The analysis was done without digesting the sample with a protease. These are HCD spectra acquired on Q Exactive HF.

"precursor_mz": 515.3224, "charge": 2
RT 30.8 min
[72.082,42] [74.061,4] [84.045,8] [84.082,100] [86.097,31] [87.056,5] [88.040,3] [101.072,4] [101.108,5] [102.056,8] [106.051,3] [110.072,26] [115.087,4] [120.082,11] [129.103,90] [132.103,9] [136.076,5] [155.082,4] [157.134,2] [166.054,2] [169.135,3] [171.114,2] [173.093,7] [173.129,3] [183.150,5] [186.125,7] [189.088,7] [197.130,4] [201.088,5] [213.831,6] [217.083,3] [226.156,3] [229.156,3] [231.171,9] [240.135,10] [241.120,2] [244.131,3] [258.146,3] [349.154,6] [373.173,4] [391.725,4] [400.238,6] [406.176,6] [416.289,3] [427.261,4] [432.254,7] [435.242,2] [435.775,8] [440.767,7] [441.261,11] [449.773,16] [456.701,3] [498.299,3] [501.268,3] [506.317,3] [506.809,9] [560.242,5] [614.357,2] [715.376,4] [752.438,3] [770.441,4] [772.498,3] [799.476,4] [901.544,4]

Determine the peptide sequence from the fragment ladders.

A neutral mass of 1028.630 Da follows from the precursor at m/z 515.3224 with charge 2+.

For the y series, read from the C-terminus and start from water plus a proton (19.018):
y1 132.103: +113.085 = L/I
y2 231.171: +99.068 = V
y4 416.289: +185.118 = a gap that could be G + K
y ion 772.498: +356.209 = residues not identified by this step
y ion 901.544: +129.046 = E
MH+ - last y ion: 128.09 = K

b ions read from the N-terminal end; the starting point is a proton (1.007):
b2 258.146: +257.139 = a gap that could be E + K, or R + T
b3 373.173: +115.027 = D
b4 501.268: +128.095 = K
b5 614.357: +113.089 = L/I
b7 799.476: +185.119 = a gap that could be G + K
From the last b ion up to MH+ less water: 212.15 = a gap that could be L/I + V

What the steps support is KEDKL{185.119}VL; they leave the rest open. L is written for L/I.

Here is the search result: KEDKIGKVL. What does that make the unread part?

GK accounts for the 185.119 gap (calc. 185.116).
Peptide mass: 1028.623 Da (calculated).

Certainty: very strong
Labelled peaks: [(84.08, "imm. K-NH3"), (72.08, "imm. V"), (86.10, "imm. L/I"), (449.77, "b(8)^2+"), (441.26, "b(8)-NH3^2+"), (240.14, "b(2)-H2O"), (231.17, "y(2)"), (132.10, "y(1)"), (506.81, "prec-NH3^2+"), (102.06, "imm. E"), (84.05, "imm. E-H2O"), (440.77, "b(8)-H2O^2+"), (400.24, "b(7)^2+"), (101.11, "a(1)"), (901.54, "y(8)"), (391.73, "b(7)-NH3^2+"), (373.17, "b(3)"), (799.48, "b(7)"), (501.27, "b(4)"), (416.29, "y(4)"), (88.04, "imm. D"), (506.32, "prec-H2O^2+"), (258.15, "b(2)"), (772.50, "y(7)"), (241.12, "b(2)-NH3"), (614.36, "b(5)")]